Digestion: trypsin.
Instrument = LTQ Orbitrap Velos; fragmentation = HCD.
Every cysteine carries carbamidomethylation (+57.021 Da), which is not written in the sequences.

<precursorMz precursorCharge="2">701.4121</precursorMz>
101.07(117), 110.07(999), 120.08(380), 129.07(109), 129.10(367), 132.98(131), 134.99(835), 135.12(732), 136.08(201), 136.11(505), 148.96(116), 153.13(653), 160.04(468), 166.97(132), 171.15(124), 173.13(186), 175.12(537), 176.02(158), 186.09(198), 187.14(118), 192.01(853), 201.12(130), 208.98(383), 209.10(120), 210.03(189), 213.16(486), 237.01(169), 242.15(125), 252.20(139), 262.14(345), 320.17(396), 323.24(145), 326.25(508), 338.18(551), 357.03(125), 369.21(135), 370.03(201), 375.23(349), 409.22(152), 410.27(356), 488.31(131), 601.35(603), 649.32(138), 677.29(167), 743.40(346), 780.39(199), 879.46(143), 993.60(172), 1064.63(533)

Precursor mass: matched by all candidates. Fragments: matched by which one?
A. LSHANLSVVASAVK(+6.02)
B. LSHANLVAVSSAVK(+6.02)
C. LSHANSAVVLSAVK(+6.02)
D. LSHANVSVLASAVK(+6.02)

C
Matched b and y ions: 10 for A, 10 for B, 12 for C and 10 for D.

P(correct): 0.99
Interpreted peaks:
110.07  immonium H
135.12  y1-H2O+
153.13  y1+
601.35  y12++
338.18  b3+
1064.63  y11+
136.11  y1-NH3+
320.17  b3-H2O+
410.27  y4+
780.39  b8+
173.13  a2+
993.60  y10+
409.22  b4+
323.24  y3+
879.46  b9+
252.20  y2+
201.12  b2+